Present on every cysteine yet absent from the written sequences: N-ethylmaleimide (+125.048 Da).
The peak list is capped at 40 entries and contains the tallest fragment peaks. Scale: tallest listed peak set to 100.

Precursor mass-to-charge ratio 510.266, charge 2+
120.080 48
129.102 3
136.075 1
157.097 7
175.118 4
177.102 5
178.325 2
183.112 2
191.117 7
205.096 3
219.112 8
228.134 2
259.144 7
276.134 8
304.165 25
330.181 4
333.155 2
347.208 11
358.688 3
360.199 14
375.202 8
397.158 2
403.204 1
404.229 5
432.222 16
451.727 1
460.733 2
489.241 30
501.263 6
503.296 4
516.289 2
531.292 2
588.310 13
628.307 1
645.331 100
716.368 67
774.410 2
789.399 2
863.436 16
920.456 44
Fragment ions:
120.080,immonium F
129.102,a2
157.097,b2
175.118,y1
177.102,int. GF-28
191.117,int. FA-28
205.096,int. GF
219.112,int. FA
228.134,int. AGV
276.134,int. GFA
304.165,b3
333.155,int. GFAG
347.208,a4
358.688,y7^2
360.199,y3
375.202,b4
404.229,a5
432.222,b5
451.727,y9-18^2
460.733,y9^2
489.241,y4
501.263,parent-18^2
503.296,a6
531.292,b6
588.310,y5
628.307,y6-17
645.331,y6
716.368,y7
863.436,y8
920.456,y9
Likeliest peptide: VGFAGVEGQR
How sure: firm, 99%
Also possible: none found
Elemental formula: C44H70N14O14
Theoretical neutral mass: 1018.5196 Da
Intensity explained: 95%
Residues the ladder does not order: G8-Q9

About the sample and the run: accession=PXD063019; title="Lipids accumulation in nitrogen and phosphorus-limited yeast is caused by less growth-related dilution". The study covers Yarrowia lipolytica and Rhodotorula toruloides. Protein cleavage by trypsin. Note that fragmentation was by HCD.